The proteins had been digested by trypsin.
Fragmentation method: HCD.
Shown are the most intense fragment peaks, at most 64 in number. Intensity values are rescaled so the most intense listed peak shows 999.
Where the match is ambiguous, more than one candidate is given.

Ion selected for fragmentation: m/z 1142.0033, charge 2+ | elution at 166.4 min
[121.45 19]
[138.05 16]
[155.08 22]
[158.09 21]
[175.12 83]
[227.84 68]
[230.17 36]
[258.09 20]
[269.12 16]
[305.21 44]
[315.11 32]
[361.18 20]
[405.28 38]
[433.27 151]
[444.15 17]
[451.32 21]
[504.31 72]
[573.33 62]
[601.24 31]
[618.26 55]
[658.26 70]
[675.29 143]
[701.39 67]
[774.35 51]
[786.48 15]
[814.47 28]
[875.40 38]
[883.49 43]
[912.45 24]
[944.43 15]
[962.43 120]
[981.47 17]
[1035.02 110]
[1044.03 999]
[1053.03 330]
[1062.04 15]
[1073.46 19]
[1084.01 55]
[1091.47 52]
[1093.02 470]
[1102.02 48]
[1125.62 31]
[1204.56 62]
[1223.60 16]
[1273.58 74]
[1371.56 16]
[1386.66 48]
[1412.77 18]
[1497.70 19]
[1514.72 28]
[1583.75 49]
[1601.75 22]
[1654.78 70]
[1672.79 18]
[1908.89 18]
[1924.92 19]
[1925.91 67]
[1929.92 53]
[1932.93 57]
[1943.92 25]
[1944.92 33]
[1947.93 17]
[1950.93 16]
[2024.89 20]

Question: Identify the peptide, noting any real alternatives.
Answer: [TMTpro]-QAS[Phospho]QLS[Phospho]LESTVGPC[Carbamidomethyl]GER
Confidence in the match: 99%
Also possible: n/a

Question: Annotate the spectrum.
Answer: 1093.02: precursor-98^2, 433.27: b1, 675.29: y6, 962.43: y9, 175.12: y1, 1273.58: y12-98, 504.31: b2, 658.26: y6-17, 701.39: b4-98, 573.33: b3-98, 1204.56: y11, 618.26: y5, 1091.47: y10, 774.35: y7, 1386.66: y13-98, 305.21: intact tag, 875.40: y8, 405.28: a1, 315.11: int. GPC[Carbamidomethyl], 601.24: y5-17, 814.47: b5-98, 1514.72: y14-98, 912.45: b5, 155.08: int. GP, 158.09: y1-17, 361.18: y3, 258.09: int. PC[Carbamidomethyl], 1073.46: y10-18, 981.47: b6-98, 444.15: int. PC[Carbamidomethyl]GE, 1223.60: b8-98, 1371.56: y12, 944.43: y9-18

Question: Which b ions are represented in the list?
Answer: b1, b2 and b5.